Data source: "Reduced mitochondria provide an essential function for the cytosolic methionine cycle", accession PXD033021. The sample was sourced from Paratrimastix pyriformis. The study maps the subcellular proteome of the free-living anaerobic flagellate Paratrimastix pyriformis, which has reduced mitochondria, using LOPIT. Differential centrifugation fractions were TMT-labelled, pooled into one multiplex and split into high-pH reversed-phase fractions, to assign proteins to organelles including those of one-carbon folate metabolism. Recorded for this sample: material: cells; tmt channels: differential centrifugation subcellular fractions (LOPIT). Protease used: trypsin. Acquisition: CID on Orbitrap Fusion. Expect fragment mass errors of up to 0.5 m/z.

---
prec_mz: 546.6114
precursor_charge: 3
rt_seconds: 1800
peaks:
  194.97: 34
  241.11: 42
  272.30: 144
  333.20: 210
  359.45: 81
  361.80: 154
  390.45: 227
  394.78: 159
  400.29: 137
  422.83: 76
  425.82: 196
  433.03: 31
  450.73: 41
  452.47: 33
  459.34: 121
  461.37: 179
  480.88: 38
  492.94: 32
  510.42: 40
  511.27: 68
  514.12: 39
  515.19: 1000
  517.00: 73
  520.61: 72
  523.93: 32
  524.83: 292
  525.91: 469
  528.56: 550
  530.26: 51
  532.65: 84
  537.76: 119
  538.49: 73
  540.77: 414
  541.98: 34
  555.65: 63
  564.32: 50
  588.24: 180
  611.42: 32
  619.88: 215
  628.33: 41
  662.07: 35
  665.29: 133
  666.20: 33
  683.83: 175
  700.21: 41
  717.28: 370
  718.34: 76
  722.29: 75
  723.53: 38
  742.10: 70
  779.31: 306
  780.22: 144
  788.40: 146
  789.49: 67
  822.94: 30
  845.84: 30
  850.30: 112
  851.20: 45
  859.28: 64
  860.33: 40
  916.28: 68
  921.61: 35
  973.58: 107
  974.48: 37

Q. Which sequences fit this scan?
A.
1) [+229.1629]-TGAEEAAGGHQQPR	0.99

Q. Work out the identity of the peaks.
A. 272.30 -> y2; 333.20 -> y5++; 359.45 -> b5++; 361.80 -> y6++; 390.45 -> y7++; 394.78 -> b6++; 400.29 -> y3; 425.82 -> y8++; 459.34 -> b3; 461.37 -> y9++; 511.27 -> y4-NH3; 525.91 -> y10++; 528.56 -> y4; 540.77 -> p-H2O+++; 588.24 -> b4; 619.88 -> b11++; 665.29 -> y5; 666.20 -> y5 iso1; 683.83 -> b12++; 717.28 -> b5; 718.34 -> b5 iso1; 722.29 -> y6; 779.31 -> y7; 780.22 -> y7 iso1; 788.40 -> b6; 789.49 -> b6 iso1; 850.30 -> y8; 851.20 -> y8 iso1; 921.61 -> y9; 973.58 -> b9; 974.48 -> b9 iso1

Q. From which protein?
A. Uncharacterized protein (PAPYR_6587, A0ABQ8UER5), residues 689 to 702.

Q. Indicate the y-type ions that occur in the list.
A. y2, y3, y4, y5, y6, y7, y8, y9 and y10.